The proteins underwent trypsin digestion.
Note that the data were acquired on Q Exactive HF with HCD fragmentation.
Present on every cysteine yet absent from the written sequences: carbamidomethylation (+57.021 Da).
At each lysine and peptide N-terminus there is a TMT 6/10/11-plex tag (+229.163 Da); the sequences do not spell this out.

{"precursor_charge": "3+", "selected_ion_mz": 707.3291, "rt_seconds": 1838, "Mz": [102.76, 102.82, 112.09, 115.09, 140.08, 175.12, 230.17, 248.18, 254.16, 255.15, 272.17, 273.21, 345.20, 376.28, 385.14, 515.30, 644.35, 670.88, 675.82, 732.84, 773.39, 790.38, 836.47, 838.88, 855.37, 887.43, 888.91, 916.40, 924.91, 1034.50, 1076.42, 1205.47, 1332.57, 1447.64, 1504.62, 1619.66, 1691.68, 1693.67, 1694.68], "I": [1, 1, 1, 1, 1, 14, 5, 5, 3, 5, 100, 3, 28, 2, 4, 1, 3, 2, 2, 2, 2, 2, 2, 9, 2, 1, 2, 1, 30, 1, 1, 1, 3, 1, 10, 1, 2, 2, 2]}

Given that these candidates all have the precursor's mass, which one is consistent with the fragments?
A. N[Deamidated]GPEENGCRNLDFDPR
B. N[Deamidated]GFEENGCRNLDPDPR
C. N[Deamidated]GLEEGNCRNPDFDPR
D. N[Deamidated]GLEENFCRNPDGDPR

D, which is N[Deamidated]GLEENFCRNPDGDPR.

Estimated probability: 0.99
Peak labels: 272.17 -> y2, 924.91 -> b14^2+, 345.20 -> b1, 175.12 -> y1, 838.88 -> b12^2+, 230.17 -> cleaved tag, 255.15 -> y2-17, 385.14 -> int(PDGD), 644.35 -> b4, 254.16 -> y2-18, 773.39 -> b5, 732.84 -> b10^2+, 675.82 -> b9^2+, 1034.50 -> b7, 887.43 -> b6, 1447.64 -> b10-17, 916.40 -> b14-17^2+, 515.30 -> b3, 112.09 -> Imm-R-17